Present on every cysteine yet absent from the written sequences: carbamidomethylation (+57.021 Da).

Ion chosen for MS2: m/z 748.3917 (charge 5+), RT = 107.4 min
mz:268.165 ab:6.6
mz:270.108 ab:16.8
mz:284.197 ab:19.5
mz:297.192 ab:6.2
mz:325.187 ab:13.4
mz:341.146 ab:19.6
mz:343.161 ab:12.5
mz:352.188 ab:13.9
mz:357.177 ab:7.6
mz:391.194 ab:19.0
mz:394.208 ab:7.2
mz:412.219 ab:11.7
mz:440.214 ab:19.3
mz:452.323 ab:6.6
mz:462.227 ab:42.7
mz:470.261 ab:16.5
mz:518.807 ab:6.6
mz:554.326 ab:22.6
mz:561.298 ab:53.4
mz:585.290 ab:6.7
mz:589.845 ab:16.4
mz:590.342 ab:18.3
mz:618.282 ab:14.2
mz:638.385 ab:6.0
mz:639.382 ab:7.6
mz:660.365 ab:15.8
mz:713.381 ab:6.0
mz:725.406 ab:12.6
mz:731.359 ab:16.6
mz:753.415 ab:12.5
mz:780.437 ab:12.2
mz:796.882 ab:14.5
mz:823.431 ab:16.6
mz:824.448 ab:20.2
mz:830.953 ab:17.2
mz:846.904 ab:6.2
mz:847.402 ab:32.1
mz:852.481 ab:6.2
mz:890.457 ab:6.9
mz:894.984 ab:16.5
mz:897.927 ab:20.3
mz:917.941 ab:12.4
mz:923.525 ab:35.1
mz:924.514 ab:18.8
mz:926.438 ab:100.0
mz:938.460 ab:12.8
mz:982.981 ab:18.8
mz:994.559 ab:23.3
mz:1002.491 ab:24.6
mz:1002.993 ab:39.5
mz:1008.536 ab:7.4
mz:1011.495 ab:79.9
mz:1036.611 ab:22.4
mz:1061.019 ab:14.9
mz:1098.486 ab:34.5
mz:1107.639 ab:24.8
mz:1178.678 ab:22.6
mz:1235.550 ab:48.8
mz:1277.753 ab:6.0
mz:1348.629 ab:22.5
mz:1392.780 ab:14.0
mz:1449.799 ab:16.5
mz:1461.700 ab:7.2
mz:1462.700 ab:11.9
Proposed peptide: ALVDADKPILAAVDGPAVGIGTTMLLHCDYVVASER
Reliability: 99%
Also possible: -
PTMs: only the fixed ones; Elemental formula: C164H269N43O52S2; Precursor mass error: +1.4 ppm; Organism: Myxococcus xanthus; Measured neutral mass: 3736.922 Da
Ion assignments: internal PAV at 268.165, internal DGP at 270.108, b3 at 284.197, internal GPAV at 325.187, internal DGPA at 341.146, internal AVDG at 343.161, internal AAVD at 357.177, y3 at 391.194, y7(2+) at 412.219, internal KPIL at 452.323, y4 at 462.227, b5 at 470.261, b10(2+) at 518.807, b11(2+) at 554.326, y5 at 561.298, b6 at 585.290, b12(2+) at 589.845, b12(2+) M+1 at 590.342, y10(2+) at 618.282, b13(2+) at 639.382, y6 at 660.365, b7 at 713.381, b15(2+) at 725.406, y12(2+) at 731.359, y13(2+) at 796.882, y7 at 823.431, y14(2+) at 847.402, y15(2+) at 897.927, y16-NH3(2+) at 917.941, b9 at 923.525, y16(2+) at 926.438, y8 at 938.460, y17(2+) at 982.981, y18-H2O(2+) at 1002.491, y18-NH3(2+) at 1002.993, y18(2+) at 1011.495, b10 at 1036.611, y19(2+) at 1061.019, y9 at 1098.486, b11 at 1107.639, b12 at 1178.678, y10 at 1235.550, b13 at 1277.753, y11 at 1348.629, b14 at 1392.780, b15 at 1449.799, y12 at 1461.700, y12 M+1 at 1462.700

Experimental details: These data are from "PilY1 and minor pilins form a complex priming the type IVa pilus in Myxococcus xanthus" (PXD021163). The sample derives from Myxococcus xanthus DK 1622. Protease used: trypsin. Source instrument: Q Exactive.